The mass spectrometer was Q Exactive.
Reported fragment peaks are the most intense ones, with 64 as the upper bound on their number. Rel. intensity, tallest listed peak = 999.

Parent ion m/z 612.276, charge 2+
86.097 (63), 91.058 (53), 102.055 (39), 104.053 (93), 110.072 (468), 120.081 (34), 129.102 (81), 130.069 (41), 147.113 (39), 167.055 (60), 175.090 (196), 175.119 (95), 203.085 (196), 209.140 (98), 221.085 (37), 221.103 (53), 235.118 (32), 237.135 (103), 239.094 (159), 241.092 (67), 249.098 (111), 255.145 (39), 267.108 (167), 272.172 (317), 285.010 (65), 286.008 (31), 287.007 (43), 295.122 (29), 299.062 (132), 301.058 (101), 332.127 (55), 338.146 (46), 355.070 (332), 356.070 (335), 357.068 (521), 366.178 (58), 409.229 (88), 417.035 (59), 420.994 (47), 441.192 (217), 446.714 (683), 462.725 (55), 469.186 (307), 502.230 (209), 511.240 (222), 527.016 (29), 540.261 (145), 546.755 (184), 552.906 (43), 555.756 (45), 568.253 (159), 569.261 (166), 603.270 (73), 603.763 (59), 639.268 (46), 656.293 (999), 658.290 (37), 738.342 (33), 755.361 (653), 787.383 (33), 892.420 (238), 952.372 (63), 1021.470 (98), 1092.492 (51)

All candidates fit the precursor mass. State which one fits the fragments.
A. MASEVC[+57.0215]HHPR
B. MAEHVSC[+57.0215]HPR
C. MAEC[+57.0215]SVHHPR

Best fit: B

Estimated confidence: confident
Peak identities: 102.055: imm(E), 104.053: imm(M), 110.072: imm(H), 175.090: a2, 175.119: y1, 203.085: b2, 209.140: int. HV-CO, 235.118: int. HP, 237.135: int. HV, 249.098: int. EH-H2O, 255.145: y2-NH3, 267.108: int. EH, 272.172: y2, 332.127: b3, 338.146: int. AEH, 366.178: int. EHV, 409.229: y3, 441.192: a4, 446.714: y7^2, 469.186: b4, 502.230: y8-H2O^2, 511.240: y8^2, 540.261: a5, 546.755: y9^2, 568.253: b5, 569.261: y4, 603.270: precursor-H2O^2, 603.763: precursor-NH3^2, 639.268: y5-NH3, 656.293: y5, 738.342: y6-NH3, 755.361: y6, 892.420: y7, 952.372: b8, 1021.470: y8, 1092.492: y9